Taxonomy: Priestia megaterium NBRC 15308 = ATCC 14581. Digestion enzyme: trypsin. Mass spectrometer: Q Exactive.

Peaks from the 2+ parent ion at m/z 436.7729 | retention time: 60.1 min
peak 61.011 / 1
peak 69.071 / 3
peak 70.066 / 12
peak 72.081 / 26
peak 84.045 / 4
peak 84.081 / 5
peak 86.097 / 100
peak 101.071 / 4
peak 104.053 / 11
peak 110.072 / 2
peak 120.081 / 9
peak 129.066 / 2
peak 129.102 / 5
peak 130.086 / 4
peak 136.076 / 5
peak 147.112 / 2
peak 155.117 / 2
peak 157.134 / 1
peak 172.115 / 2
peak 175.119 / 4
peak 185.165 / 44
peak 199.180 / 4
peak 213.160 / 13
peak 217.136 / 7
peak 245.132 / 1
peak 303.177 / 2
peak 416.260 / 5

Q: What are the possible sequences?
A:
#1 LVMLLAGR: 95%

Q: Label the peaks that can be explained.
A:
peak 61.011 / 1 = ?
peak 69.071 / 3 = ?
peak 70.066 / 12 = ?
peak 72.081 / 26 = V immonium
peak 84.045 / 4 = ?
peak 84.081 / 5 = ?
peak 86.097 / 100 = L/I immonium
peak 101.071 / 4 = AG-28 internal
peak 104.053 / 11 = M immonium
peak 110.072 / 2 = ?
peak 120.081 / 9 = ?
peak 129.066 / 2 = AG internal
peak 129.102 / 5 = ?
peak 130.086 / 4 = ?
peak 136.076 / 5 = ?
peak 147.112 / 2 = ?
peak 155.117 / 2 = ?
peak 157.134 / 1 = ?
peak 172.115 / 2 = ?
peak 175.119 / 4 = y1
peak 185.165 / 44 = a2
peak 199.180 / 4 = ?
peak 213.160 / 13 = b2
peak 217.136 / 7 = ML-28 internal
peak 245.132 / 1 = ML internal
peak 303.177 / 2 = y3
peak 416.260 / 5 = y4

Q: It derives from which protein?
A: Aspartate--tRNA(Asp/Asn) ligase (aspS, A0A0B6A969), residues 540 to 547.